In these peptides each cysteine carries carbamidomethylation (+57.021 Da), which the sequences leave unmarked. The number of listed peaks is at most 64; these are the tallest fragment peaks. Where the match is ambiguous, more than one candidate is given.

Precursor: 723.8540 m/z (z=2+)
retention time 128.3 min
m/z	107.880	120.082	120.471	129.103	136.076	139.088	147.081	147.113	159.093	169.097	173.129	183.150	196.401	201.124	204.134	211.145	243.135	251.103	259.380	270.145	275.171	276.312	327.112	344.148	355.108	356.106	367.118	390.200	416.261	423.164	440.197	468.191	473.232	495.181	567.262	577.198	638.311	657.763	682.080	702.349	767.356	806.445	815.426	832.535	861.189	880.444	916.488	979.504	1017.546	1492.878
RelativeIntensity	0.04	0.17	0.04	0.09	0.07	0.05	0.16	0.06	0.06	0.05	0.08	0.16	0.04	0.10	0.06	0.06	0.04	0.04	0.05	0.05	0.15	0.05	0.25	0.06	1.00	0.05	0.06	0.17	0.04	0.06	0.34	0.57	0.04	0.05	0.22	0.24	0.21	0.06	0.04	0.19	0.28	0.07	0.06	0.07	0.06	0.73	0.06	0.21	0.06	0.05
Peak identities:
ion	m/z
F immonium	120.082
y1-H2O	129.103
y1	147.113
internal PL-CO	183.150
y2	204.134
internal PL	211.145
internal LE	243.135
y3	275.171
a3	327.112
b3	355.108
y4	390.200
a4	440.197
b4	468.191
y5-H2O	473.232
b5	567.262
y6	638.311
y7	767.356
y8	880.444
y9	979.504
Peptide call: CN[-17.0265]PLVLEFTDAGK
P(correct): 75%
Precursor neutral mass: 1445.693 Da

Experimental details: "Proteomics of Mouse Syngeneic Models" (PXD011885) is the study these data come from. This one is from Mus musculus. Sample conditions: strain: A20; tumor type: B cell lymphoma; extract: membrane-enriched fraction. Protease for the digest: trypsin. MS2 spectra: HCD, acquired on Q Exactive.